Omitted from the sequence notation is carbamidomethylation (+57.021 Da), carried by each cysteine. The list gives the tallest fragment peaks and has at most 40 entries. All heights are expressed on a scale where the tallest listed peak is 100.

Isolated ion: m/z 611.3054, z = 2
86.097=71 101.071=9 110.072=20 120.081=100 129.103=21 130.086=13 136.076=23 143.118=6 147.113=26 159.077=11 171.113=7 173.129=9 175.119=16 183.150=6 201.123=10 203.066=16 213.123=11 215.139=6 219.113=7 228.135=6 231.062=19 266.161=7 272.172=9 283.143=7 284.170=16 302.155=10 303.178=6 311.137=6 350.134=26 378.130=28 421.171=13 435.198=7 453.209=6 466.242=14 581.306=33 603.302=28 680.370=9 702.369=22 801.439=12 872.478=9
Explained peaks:
imm. H 110.072
imm. F 120.081
imm. Y 136.076
internal-AV-CO 143.118
internal-AV 171.113
y1+ 175.119
b2+ 203.066
internal-FA 219.113
y5++ 302.155
y3+ 303.178
b3+ 350.134
b4+ 421.171
y4+ 466.242
y5+ 603.302
y6+ 702.369
y7+ 801.439
y8+ 872.478
Assignment: SDFAVVHYAGR
Confidence in the match: almost certain, 99%
Modifications: none
Elemental formula: C55H80N16O16
Share of listed intensity explained: 49%
Bonds covered: 8 of 10
Neutral mass: 1220.596 Da
Order not shown by the fragments: S1-D2, A9-G10

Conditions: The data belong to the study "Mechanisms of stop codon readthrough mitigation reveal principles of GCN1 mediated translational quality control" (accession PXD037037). Organisms in this study: Caenorhabditis elegans and Homo sapiens. The enzyme used for digestion was trypsin. The mass spectrometer used was Q Exactive HF, with HCD as the fragmentation method.